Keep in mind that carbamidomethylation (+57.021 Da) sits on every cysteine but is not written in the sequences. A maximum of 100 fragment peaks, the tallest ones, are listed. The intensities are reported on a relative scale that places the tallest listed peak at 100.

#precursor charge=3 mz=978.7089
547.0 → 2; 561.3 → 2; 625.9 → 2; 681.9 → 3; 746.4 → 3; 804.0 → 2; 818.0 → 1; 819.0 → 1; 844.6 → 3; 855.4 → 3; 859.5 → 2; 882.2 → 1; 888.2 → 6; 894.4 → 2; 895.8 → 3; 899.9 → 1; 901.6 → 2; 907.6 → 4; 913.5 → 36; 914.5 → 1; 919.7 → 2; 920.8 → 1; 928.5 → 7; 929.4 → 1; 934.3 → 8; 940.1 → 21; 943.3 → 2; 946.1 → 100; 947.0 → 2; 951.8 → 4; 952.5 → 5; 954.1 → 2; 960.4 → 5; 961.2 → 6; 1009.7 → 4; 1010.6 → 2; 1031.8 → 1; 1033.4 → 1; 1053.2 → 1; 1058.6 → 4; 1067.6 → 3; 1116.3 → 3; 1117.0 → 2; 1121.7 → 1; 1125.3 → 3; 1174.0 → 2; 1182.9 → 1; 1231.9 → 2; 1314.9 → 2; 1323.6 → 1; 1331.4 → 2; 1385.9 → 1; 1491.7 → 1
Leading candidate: SSMS[+79.9663]DDDVDS[+79.9663]EDELKMMIAKEENR
Confidence in the match: 0.40
Next best: SS[+79.9663]MSDDDVDS[+79.9663]EDELKMMIAKEENR [0.30]; S[+79.9663]SMSDDDVDS[+79.9663]EDELKMMIAKEENR [0.25]
The peaks do not settle the modification site.
Protein: Nucleolar protein 8 (Nol8, Q3UHX0); Precursor neutral mass: 2933.105 Da
Explained peaks, taking the likeliest candidate:
681.9 y11^2
804.0 y13^2
907.6 b15^2
934.3 b9-H3PO4
946.1 parent-H3PO4^3
951.8 y15^2
960.4 y16-H3PO4^2
1067.6 y18-H3PO4^2
1125.3 y19-H3PO4^2
1174.0 y19^2

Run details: This one is from Mus musculus. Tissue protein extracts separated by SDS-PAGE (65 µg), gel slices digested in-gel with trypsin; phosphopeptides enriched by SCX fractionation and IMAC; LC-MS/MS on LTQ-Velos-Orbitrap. Experimental condition: run type: fraction series; material: testis; extract: phosphopeptides, SCX-IMAC enrichment; fraction: 8. The peptides result from digestion with trypsin. Fragmentation method: CID. Expect fragment mass errors of up to 0.5 m/z.